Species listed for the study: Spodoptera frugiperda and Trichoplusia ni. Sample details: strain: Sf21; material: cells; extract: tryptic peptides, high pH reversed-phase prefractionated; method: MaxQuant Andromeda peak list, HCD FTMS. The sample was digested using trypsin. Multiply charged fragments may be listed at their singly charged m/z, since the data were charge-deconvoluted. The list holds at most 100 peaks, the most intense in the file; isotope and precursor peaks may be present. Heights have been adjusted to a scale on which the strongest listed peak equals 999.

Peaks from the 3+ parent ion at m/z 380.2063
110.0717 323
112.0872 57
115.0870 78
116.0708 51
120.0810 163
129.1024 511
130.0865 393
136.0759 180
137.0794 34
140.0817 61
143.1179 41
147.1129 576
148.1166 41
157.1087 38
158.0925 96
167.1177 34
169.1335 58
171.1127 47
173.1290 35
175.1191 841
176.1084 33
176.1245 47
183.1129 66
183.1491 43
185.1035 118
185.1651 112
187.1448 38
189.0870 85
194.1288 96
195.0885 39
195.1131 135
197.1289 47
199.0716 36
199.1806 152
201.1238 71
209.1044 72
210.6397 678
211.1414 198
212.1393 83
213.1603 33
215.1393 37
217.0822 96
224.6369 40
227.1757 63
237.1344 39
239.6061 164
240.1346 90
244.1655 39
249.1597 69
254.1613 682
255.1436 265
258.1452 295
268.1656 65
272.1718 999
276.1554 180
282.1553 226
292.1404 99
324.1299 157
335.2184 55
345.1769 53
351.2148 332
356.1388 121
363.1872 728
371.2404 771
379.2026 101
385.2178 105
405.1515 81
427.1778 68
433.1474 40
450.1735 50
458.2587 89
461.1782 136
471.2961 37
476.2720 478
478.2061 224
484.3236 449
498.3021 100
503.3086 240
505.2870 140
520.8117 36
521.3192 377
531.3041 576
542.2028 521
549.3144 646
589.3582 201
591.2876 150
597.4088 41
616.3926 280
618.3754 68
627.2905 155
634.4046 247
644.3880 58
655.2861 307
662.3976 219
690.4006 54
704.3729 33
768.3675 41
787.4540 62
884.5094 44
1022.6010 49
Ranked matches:
* M(ox)AHADIIVPR (95%)
PTMs: oxidation on M1; Chemical formula: C49H83N15O14S; Theoretical neutral mass: 1137.5965 Da; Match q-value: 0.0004; Measured neutral mass: 1137.597 Da; Specificity: one end was not made by the enzyme; Order taken from the database: M1-H3
Fragment annotation: {"272.17": "y2", "175.12": "y1", "371.24": "y3", "254.16": "y2-H2O", "542.20": "b5", "484.32": "y4", "110.07": "Imm-H", "655.29": "b6", "255.14": "y2-NH3", "478.21": "b5-CH4SO", "324.13": "internal-HAD", "627.29": "a6", "591.29": "b6-CH4SO", "356.14": "b3", "292.14": "b3-CH4SO", "158.09": "y1-NH3", "427.18": "b4", "112.09": "Imm-R-NH3", "176.12": "y1 isotope", "768.37": "b7", "597.41": "y5", "157.11": "y1-H2O", "704.37": "b7-CH4SO"}